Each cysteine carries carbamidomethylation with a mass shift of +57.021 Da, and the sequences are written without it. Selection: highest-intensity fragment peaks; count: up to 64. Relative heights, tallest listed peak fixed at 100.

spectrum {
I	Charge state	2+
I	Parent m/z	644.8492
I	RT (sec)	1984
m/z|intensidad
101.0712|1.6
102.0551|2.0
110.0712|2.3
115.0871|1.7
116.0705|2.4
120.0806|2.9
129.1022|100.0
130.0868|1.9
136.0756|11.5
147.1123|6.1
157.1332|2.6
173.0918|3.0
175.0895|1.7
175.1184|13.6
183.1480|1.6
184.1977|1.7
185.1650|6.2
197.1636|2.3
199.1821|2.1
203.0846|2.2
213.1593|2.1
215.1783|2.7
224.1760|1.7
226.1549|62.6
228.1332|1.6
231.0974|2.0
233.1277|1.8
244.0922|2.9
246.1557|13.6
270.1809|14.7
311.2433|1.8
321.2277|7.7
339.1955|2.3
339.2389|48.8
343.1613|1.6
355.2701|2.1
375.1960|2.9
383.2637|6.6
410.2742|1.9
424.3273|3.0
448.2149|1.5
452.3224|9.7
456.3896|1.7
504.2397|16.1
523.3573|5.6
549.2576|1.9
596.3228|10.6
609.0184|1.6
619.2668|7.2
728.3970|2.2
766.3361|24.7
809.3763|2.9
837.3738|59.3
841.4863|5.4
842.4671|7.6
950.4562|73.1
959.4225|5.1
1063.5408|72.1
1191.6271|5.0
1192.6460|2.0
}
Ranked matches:
  PKIIAFDEEAR [firm, 99%]
Modifications: none; Monoisotopic mass: 1287.6823 Da; Mass error: +1.2 ppm; Intensity explained: 66%; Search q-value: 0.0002; Organism: Frankia alni; Measured neutral mass: 1287.684 Da
What each peak is: 950.4562 y8, 1063.5408 y9, 226.1549 b2, 837.3738 y7, 339.2389 b3, 766.3361 y6, 504.2397 y4, 175.1184 y1, 246.1557 y2, 596.3228 y10(2+), 452.3224 b4, 321.2277 b3-H2O, 619.2668 y5, 523.3573 b5, 1191.6271 y10, 424.3273 a4, 120.0806 Imm-F, 375.1960 y3, 355.2701 int KII, 102.0551 Imm-E, 311.2433 a3

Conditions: Organism(s): Frankia alni. Sample details: strain: ACN14a. Proteins were subjected to digestion with trypsin. MS instrument: Q Exactive HF.